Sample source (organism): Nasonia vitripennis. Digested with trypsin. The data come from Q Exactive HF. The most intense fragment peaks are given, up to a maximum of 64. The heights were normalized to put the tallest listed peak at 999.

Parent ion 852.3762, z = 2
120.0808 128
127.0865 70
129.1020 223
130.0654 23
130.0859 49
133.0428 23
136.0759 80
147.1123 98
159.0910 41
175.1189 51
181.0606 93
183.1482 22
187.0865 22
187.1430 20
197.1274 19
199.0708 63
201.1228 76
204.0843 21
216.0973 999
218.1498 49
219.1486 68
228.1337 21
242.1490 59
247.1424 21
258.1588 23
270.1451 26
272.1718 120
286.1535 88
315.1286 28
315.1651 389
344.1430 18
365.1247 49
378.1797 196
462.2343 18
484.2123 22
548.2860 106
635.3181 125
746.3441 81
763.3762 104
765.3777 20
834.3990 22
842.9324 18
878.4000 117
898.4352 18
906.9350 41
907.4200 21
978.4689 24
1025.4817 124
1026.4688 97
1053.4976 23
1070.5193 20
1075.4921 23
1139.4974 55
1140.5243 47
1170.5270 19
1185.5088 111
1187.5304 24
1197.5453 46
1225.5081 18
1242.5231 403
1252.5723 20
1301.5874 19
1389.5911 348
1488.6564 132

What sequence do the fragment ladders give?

Precursor m/z 852.3762 at 2+ works out to 1702.738 Da neutral mass.

We read the y series from the C-terminus, starting from water plus a proton (19.018):
y1 147.1123: +128.0945 = K
y2 218.1498: +71.0375 = A
y3 378.1797: +160.0299 = C(+57.02)
y5 548.2860: +170.1063 = a gap (could be A + V, or G + L/I, in either order)
y6 635.3181: +87.0321 = S
y7 763.3762: +128.0581 = Q
y8 878.4000: +115.0238 = D
y10 1185.5088: +307.1088 = a gap (could be C(+57.02) + F, in either order)
y11 1242.5231: +57.0143 = G
y12 1389.5911: +147.0680 = F
y13 1488.6564: +99.0653 = V
MH+ - last y ion: 215.09 = a gap (could be N + T, or Q + S, in either order)

With a proton (1.007) as the starting point, the b ladder from the N-terminus reads:
b2 216.0973: +215.0900 = a gap (could be N + T, or Q + S, in either order)
b3 315.1651: +99.0678 = V
b4 462.2343: +147.0692 = F

These steps get as far as [gap 215.0900]VFG[gap 307.1088]DQS[gap 170.1063]C(cam)AK, leaving the gaps open.

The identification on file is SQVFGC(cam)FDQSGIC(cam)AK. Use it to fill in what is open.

The gap of 215.0900 is SQ, calculated 215.091.
The gap of 307.1088 is C(cam)F, calculated 307.099.
The gap of 170.1063 is GI, calculated 170.106.
Calculated mass 1702.744 Da; observed 1702.738 Da.

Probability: 99%
Peak identities: 147.1123: y1+; 218.1498: y2+; 378.1797: y3+; 548.2860: y5+; 635.3181: y6+; 763.3762: y7+; 878.4000: y8+; 1185.5088: y10+; 1242.5231: y11+; 1389.5911: y12+; 1488.6564: y13+; 216.0973: b2+; 315.1651: b3+; 462.2343: b4+; 129.1020: y1-H2O+; 130.0859: y1-NH3+; 201.1228: y2-NH3+; 746.3441: y7-NH3+; 199.0708: b2-NH3+; 219.1486: internal VF-CO; 228.1337: internal QV; 247.1424: internal VF; 365.1247: internal FGC(cam); 120.0808: Imm-F; 133.0428: Imm-C(cam)